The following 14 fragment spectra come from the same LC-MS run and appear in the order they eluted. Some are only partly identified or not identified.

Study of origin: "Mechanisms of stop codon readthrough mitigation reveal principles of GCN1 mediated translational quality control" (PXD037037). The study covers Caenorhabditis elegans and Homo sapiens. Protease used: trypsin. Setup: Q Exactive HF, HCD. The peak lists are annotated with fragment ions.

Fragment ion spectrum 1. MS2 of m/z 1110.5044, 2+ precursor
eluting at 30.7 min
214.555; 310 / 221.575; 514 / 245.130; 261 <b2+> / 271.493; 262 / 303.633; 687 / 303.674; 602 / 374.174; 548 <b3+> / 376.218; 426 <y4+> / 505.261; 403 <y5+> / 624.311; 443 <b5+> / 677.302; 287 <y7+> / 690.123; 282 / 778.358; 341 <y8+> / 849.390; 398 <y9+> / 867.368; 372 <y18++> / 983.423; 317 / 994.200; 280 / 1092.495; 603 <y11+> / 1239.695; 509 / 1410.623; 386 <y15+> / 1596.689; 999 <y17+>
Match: LMELHGEGSSSGK(+58.01)ATGDETGAK (35%)

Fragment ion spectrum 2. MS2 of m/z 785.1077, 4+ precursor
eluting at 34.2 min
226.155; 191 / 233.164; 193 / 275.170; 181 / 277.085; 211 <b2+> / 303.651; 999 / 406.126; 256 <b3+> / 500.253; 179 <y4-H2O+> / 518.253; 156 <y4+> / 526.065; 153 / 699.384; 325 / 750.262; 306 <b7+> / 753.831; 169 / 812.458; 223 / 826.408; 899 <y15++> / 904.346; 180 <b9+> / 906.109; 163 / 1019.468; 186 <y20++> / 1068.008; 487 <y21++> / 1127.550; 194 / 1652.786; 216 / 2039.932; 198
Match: M(+15.99)EEESGAPGVPSGNGAPGPK(+58.01)GEGERPAQNEK (30%)

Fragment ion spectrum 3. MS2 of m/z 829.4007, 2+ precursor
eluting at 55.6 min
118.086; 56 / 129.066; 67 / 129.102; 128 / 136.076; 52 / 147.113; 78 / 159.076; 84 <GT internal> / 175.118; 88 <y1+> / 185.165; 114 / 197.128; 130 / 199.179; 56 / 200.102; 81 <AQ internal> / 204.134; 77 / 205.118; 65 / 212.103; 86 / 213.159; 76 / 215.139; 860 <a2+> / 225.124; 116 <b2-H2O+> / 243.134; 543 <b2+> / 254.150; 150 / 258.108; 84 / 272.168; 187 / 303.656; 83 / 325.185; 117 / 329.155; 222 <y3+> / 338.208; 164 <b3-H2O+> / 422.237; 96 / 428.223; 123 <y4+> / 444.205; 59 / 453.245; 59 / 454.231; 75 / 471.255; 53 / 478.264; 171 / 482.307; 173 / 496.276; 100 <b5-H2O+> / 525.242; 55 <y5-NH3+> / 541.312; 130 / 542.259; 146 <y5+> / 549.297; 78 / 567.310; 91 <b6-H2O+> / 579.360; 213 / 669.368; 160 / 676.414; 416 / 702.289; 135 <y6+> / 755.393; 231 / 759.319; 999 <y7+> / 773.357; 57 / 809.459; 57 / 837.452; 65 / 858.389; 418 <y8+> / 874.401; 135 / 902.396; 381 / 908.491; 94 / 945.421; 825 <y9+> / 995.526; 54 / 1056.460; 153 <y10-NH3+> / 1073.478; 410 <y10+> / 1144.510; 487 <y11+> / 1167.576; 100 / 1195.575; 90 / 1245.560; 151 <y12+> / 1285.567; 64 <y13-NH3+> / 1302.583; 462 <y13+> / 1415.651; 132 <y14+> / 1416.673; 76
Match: EILGTAQSVGC(+57.02)NVD(-18.01)GR (85%)
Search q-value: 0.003; Organism: Homo sapiens

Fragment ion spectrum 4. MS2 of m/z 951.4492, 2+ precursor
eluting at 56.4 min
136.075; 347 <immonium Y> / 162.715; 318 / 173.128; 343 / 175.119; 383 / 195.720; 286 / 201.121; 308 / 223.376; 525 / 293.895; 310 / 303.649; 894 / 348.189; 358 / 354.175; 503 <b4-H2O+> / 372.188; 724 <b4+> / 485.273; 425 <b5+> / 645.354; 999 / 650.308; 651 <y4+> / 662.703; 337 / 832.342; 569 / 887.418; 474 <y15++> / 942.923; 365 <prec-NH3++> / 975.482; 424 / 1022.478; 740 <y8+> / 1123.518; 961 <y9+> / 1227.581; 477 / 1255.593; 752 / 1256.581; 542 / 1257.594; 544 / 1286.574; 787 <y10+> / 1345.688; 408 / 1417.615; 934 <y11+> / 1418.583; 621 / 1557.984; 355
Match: KGADIMYTGTVDC(+57.02)WR(+0.98)K (35%)

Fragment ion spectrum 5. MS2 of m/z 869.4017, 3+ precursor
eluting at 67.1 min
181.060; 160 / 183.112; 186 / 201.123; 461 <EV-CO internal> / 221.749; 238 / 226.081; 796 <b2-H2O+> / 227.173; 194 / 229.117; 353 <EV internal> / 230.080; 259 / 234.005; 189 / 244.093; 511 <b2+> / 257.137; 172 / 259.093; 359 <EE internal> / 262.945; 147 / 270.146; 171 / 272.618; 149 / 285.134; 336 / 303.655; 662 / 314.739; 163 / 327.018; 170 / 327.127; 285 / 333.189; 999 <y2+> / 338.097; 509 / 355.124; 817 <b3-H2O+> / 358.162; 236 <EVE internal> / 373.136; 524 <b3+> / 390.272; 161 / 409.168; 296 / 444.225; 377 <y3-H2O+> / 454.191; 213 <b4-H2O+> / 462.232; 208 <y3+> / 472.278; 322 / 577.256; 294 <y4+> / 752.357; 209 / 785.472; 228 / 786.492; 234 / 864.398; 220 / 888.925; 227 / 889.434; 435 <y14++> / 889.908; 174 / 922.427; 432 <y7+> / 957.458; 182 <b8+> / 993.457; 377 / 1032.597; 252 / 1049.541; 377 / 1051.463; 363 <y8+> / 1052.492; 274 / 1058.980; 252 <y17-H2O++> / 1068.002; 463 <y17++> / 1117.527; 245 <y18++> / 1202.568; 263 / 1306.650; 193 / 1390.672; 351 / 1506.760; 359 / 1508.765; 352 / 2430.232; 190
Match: ENEVEEVKEEGPK(+58.01)EMTLDEWK (40%) / ENEVEEVK(+58.01)EEGPKEMTLDEWK (30%)
The site of the modification is ambiguous.

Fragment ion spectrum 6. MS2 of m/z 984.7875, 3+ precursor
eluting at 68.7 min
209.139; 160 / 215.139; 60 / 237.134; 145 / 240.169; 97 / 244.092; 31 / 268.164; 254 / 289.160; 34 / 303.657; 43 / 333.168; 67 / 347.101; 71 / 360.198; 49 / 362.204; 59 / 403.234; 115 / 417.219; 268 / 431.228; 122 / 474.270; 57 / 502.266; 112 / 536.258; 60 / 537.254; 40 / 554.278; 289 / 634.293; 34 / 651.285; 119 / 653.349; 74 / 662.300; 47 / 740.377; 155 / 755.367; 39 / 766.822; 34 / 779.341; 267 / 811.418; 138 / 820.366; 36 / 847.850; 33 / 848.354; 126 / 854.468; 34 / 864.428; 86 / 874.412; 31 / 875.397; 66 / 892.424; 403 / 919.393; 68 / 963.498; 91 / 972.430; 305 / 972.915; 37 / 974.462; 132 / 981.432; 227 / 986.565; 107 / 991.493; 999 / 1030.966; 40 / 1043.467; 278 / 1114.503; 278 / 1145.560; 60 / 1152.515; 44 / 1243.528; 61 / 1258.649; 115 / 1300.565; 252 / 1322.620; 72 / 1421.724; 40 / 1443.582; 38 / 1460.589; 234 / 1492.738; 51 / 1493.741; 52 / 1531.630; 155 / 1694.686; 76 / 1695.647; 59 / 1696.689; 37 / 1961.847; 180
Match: unassigned

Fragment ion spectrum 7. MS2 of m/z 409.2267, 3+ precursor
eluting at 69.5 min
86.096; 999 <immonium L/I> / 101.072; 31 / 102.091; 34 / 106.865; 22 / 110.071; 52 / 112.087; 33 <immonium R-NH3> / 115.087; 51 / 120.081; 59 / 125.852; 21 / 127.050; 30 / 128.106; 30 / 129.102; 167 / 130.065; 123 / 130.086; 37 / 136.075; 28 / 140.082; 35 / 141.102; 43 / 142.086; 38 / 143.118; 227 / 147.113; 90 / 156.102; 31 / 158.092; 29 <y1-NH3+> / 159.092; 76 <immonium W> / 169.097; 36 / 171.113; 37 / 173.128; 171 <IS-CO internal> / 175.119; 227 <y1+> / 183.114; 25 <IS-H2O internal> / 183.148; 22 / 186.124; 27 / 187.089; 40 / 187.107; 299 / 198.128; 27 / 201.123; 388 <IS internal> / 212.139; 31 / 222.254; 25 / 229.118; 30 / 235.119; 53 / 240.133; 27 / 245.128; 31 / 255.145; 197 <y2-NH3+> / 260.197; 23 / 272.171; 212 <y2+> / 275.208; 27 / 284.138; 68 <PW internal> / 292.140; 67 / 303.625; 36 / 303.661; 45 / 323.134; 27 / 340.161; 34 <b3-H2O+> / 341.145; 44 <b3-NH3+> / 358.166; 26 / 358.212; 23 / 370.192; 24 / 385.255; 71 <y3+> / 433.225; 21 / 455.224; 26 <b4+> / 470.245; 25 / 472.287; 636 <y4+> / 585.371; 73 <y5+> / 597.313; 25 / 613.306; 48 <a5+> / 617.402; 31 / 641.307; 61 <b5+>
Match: GNK(+58.01)PWISLPR (70%)

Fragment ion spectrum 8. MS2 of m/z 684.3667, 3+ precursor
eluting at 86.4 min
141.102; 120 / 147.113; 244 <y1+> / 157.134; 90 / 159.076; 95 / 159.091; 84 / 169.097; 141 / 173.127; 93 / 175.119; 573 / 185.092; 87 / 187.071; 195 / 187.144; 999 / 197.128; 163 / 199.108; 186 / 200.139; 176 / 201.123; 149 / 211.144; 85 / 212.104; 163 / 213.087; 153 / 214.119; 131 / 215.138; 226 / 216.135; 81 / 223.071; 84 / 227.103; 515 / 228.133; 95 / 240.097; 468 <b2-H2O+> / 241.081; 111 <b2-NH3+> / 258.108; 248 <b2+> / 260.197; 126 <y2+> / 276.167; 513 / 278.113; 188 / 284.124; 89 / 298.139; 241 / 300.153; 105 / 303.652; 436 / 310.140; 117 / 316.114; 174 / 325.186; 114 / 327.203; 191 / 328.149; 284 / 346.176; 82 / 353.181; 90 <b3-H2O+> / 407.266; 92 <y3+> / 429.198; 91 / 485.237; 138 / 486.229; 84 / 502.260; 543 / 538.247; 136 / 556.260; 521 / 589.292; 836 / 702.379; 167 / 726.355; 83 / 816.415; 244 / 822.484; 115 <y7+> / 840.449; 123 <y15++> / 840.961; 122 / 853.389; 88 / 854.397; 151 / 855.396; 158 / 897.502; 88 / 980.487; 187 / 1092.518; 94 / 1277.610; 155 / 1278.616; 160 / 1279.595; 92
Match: EQLGEEIDSKVKGMVFLK picked at isotope +1 (90%)
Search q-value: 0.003; Organism: Homo sapiens

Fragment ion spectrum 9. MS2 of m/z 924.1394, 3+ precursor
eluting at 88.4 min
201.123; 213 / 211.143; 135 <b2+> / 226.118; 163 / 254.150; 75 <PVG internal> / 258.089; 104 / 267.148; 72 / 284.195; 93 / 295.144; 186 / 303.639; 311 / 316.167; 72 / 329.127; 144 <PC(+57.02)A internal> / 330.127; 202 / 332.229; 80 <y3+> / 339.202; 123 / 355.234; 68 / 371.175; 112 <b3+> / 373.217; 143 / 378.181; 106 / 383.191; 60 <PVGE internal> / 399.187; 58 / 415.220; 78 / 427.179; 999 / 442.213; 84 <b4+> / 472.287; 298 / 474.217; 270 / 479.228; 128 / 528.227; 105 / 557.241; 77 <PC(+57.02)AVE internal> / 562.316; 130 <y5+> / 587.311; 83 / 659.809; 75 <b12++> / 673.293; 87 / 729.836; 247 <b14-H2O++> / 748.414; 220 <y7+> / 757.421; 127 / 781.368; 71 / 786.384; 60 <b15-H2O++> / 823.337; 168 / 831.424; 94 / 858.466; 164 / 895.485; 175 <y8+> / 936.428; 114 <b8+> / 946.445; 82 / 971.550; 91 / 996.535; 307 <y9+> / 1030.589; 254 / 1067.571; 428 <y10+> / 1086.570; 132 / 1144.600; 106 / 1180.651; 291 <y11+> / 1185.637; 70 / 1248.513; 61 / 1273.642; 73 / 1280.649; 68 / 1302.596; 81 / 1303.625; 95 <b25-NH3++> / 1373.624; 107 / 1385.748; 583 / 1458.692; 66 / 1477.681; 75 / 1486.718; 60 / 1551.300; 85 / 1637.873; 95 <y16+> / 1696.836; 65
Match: LPC(+57.02)AVEEHPVGEASILATFSVTEGKK picked at isotope +1 (99%)
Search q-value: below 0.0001; Organism: Homo sapiens

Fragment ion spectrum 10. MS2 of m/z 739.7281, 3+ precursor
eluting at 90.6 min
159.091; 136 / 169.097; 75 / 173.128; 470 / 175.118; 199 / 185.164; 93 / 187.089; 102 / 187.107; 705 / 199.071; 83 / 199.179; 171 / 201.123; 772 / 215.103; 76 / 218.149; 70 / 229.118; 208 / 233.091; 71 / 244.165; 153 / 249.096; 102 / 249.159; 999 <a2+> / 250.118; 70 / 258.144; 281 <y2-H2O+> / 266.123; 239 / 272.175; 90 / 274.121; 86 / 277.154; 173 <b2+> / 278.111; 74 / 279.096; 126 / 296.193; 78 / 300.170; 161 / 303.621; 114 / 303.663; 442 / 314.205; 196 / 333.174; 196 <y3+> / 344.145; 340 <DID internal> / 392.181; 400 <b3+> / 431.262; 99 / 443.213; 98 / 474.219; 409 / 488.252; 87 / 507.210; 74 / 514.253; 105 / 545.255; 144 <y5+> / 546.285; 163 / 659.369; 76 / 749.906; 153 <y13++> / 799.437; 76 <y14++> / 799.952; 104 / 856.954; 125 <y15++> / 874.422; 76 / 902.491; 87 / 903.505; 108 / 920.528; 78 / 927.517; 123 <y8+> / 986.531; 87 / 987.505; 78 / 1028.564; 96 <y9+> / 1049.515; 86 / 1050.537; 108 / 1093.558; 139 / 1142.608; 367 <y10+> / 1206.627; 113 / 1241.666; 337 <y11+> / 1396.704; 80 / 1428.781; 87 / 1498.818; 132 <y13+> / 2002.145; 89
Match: LYDIDVAK(+58.01)VNTLIRPDGEK (75%)

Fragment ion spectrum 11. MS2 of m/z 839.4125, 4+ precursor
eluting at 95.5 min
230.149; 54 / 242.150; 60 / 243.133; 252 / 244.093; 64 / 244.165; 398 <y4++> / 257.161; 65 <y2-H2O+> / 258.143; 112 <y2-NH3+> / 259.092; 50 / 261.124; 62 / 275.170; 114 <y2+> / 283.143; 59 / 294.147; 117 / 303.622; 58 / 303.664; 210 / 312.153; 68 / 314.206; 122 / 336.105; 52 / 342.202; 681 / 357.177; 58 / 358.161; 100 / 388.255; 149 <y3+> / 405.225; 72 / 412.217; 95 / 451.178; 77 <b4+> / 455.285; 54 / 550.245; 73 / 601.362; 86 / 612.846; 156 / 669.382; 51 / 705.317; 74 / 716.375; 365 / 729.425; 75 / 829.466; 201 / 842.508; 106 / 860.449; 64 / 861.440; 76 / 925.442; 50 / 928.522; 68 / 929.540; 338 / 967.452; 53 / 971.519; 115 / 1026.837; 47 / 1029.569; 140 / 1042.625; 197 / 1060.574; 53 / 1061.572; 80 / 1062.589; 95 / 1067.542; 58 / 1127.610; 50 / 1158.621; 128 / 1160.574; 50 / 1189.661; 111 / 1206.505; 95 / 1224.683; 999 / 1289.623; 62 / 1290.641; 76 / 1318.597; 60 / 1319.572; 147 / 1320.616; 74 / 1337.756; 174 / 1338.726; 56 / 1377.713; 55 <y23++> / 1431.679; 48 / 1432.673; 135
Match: FESSFSHKPSLFNKFWQTYSSAEEVLQK picked at isotope +3 (45%) / FESSFSHKPSLFN(+0.98)KFWQTYSSAEEVLQK picked at isotope +2 (5%)
A deamidated peptide is hard to tell from a heavier isotope of the unmodified one.

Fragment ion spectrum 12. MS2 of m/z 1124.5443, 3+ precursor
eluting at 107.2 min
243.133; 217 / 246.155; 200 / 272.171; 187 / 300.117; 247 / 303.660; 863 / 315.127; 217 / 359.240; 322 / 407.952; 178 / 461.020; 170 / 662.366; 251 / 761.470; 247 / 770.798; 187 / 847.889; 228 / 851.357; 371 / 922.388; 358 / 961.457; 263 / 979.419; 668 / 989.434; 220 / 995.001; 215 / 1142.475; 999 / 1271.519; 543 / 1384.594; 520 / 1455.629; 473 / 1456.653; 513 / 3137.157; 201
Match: unidentified

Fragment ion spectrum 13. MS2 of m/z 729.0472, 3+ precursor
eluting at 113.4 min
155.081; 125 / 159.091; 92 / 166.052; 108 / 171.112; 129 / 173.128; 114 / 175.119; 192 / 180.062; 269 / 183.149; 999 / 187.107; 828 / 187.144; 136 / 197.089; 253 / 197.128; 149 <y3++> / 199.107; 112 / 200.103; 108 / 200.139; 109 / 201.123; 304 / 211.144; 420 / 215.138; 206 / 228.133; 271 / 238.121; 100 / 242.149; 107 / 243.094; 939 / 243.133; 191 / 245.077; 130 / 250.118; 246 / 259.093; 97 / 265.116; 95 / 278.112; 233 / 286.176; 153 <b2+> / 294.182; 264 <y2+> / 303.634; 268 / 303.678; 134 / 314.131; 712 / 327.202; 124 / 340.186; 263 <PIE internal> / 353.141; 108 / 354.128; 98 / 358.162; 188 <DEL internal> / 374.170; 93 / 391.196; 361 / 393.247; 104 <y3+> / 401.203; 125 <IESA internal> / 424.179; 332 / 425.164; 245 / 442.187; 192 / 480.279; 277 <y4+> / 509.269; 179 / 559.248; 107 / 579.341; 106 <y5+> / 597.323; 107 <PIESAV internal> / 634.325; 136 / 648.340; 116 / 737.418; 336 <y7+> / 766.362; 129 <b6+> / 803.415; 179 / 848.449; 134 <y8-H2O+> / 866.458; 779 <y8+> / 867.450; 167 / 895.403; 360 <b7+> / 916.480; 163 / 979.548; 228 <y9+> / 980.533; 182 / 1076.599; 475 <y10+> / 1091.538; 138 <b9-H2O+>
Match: VK(+58.01)TYTDELTPIESAVSVFK (70%)

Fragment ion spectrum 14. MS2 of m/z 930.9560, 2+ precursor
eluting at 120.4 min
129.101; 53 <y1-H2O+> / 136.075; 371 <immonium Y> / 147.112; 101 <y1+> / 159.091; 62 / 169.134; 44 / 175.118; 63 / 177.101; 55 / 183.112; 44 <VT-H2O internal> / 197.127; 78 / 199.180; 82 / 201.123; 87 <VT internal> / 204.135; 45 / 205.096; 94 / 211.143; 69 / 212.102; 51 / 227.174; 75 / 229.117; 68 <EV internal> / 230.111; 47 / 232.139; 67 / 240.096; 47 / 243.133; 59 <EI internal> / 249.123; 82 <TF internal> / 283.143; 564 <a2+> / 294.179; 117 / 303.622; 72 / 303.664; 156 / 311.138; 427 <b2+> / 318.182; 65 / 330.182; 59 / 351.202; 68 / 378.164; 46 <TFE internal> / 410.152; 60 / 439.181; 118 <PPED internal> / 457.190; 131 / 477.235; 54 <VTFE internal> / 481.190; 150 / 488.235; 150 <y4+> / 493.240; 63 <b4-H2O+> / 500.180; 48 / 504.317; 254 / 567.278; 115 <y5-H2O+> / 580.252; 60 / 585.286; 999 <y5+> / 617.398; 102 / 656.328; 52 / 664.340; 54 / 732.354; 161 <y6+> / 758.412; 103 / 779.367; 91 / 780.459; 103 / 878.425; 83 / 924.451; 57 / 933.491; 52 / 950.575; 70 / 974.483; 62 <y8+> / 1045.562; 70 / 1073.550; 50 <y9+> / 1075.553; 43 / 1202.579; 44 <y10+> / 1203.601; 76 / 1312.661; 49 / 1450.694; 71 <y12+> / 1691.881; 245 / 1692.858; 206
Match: YFVTFEVEIFPPEDK picked at isotope +1 (99%)
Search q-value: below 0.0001; Organism: Homo sapiens